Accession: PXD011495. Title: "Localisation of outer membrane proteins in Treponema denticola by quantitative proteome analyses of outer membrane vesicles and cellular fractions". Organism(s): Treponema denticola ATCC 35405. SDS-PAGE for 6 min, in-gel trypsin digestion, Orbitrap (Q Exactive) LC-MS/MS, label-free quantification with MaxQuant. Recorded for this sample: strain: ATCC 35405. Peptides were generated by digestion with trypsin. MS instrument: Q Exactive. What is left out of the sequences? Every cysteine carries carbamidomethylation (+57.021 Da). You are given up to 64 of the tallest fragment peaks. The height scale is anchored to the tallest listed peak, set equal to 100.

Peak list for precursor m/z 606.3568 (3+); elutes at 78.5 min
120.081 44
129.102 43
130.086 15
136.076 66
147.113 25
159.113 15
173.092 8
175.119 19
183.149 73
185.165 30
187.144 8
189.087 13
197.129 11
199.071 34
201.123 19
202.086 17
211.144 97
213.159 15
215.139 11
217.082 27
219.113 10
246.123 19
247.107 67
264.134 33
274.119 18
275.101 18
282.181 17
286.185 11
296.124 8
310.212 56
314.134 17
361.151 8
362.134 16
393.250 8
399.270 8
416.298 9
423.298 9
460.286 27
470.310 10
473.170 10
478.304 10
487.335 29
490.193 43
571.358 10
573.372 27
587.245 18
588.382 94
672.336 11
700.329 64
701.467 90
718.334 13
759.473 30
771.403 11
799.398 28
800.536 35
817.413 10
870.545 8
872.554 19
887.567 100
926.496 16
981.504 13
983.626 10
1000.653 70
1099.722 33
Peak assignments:
y1 +K 147.113
y3 +LR 416.298
y4 +A 487.335
y5 +T 588.382
y6 +I 701.467
y7 +V 800.536
y8 +S 887.567
y9 +L 1000.653
y10 +V 1099.722
b6 718.334
b7 +V 817.413
y1-H2O 129.102
y1-NH3 130.086
y2-NH3 286.185
y3-NH3 399.270
y4-NH3 470.310
y5-NH3 571.358
y8-NH3 870.545
y9-NH3 983.626
b2-H2O 274.119
b2-NH3 275.101
b3-H2O 361.151
b3-NH3 362.134
b4-H2O 490.193
b5-H2O 587.245
b6-H2O 700.329
b7-H2O 799.398
a2 264.134
internal-TA 173.092
internal-PL-CO 183.149
internal-LV-CO 185.165
internal-IT-CO 187.144
internal-SE-CO 189.087
internal-IT-H2O 197.129
internal-SE-H2O 199.071
internal-LS 201.123
internal-PL 211.144
internal-LV 213.159
internal-IT 215.139
internal-SE 217.082
internal-SEP-H2O 296.124
internal-PLV 310.212
internal-SEP 314.134
internal-PLVL 423.298
imm. Y 136.076
What it could be:
1) QYSEPLVLSVITALRK (high)
Formula: C83H141N21O24
Monoisotopic mass: 1816.0458 Da
Backbone bonds with an ion: 9 of 15
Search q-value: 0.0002
Protein: HEAT repeat domain-containing protein (TDE_1319, Q73N37)
Measured neutral mass: 1816.049 Da
Order not fixed by the main ion series: Q1-L6, L14-R15